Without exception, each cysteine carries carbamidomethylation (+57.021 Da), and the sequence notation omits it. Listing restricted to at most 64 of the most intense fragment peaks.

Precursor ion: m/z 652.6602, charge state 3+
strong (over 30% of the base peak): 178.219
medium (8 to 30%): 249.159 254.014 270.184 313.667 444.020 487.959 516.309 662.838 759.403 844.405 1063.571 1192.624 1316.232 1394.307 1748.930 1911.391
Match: LGVFSEMEANFK[GG]NLSR
ID confidence: toss-up, 60%
Annotation: 1063.571 y8 | 1192.624 y9 | 270.184 b3

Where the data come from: The sample under study is from Homo sapiens. Conditions of this sample: strain: HEK293T; material: cells; extract: K-ε-GG ubiquitin remnant peptide enrichment. Enzymatic digestion was performed using trypsin. The fragmentation method was HCD, and the measurements were made on Orbitrap Fusion Lumos.